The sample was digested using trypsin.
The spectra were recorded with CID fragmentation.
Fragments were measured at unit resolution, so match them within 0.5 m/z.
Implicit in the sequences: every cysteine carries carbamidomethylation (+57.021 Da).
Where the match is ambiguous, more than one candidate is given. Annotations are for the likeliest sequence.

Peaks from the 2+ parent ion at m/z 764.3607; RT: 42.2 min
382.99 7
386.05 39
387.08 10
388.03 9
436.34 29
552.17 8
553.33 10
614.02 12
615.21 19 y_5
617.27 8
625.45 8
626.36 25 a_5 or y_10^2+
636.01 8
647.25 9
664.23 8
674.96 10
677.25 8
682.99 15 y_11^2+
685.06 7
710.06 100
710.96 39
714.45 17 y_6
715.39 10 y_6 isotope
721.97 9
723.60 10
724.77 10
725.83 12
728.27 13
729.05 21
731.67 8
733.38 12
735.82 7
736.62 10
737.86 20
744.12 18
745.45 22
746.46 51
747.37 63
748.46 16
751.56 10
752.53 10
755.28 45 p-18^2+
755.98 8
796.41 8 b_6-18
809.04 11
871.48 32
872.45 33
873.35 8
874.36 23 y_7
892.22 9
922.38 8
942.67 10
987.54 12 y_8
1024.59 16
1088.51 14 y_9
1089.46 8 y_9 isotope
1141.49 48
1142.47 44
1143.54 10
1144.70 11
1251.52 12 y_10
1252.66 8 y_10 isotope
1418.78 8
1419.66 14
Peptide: YLYTLCVHDTDK
Assignment confidence: 90%
Modifications: only the fixed ones
Chemical formula: C68H102N16O22S
Share of listed intensity explained: 19%
Bond coverage: 7 of 11
Measured neutral mass: 1526.707 Da